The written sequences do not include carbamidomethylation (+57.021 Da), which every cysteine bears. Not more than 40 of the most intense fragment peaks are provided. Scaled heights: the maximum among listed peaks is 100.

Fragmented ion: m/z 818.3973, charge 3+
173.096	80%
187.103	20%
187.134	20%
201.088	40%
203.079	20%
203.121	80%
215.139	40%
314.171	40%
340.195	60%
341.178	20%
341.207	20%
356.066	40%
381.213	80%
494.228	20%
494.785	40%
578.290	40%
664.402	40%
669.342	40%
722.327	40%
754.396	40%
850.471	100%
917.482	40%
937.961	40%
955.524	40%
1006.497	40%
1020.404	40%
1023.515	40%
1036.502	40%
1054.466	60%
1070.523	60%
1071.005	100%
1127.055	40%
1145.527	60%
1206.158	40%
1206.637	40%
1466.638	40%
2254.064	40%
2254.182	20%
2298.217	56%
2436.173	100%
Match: EALEDEDFDRFVHWLGIFSK
Estimated probability: 0.90
Modifications: none | Chemical formula: C114H161N27O34 | Precursor error: +0.1 ppm | Share of listed intensity explained: 27% | Bond coverage: 6 of 19 | Precursor neutral mass: 2452.170 Da | Order not shown by the fragments: E1-A2, E4-V12, L15-I17, F18-K20
Peaks accounted for: 201.088 b2 | 314.171 b3 | 381.213 y3 | 664.402 y6 | 850.471 y7 | 1070.523 y17²⁺ | 1127.055 y18²⁺ | 1145.527 b19-NH3²⁺ | 1466.638 b12

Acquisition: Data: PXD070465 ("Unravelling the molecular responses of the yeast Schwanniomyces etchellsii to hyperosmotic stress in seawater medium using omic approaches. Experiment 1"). Protease: trypsin. Mass spectrometer used: TripleTOF 6600+.